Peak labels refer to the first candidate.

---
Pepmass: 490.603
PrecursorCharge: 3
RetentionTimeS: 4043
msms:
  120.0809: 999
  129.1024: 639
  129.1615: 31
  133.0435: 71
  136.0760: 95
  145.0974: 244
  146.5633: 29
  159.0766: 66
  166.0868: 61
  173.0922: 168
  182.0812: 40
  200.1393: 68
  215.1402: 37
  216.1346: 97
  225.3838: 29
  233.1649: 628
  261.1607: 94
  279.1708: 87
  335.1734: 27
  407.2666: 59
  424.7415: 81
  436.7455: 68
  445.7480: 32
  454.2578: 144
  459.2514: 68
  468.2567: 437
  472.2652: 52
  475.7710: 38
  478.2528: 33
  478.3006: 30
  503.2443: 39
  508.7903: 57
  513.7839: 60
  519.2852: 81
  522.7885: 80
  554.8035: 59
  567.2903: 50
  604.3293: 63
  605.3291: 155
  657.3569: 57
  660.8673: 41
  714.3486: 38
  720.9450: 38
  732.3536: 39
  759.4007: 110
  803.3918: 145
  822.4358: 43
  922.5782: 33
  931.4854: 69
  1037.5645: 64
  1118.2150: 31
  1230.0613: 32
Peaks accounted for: 166.09 [y1 +F], 279.17 [y2 +L], 407.27 [y3 +K], 478.30 [y4 +A], 822.44 [y7 +DQT], 475.77 [y8^2+ +K], 1037.56 [y9 +S], 519.29 [y9^2+], 554.80 [y10^2+ +A], 605.33 [y11^2+ +T], 261.16 [b2 +FI], 233.16 [a2], 145.10 [TA-28 internal], 159.08 [AS internal], 173.09 [TA internal], 200.14 [AK internal], 215.14 [IT internal], 216.13 [SK internal], 120.08 [immonium F]
Likeliest peptide: FITASKDQTAKLF - 0.99
Chemical formula: C68H108N16O20; Calculated monoisotopic mass: 1468.7926 Da; Bond coverage: 9 of 12; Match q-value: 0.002; Protein match: Eukaryotic translation initiation factor 3 subunit I (LOC113494477, A0A7E5VK21); Specificity: one end was not made by the enzyme

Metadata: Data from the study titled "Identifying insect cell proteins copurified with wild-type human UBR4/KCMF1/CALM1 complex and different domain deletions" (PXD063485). Sample: Trichoplusia ni. Conditions of this sample: strain: High Five cells; material: purified recombinant human UBR4/KCMF1/CALM1 complex with copurified insect proteins; extract: HisTrap affinity and size-exclusion purification. Protein cleavage by Asp-N. MS/MS on Orbitrap Exploris 480, fragmentation by HCD.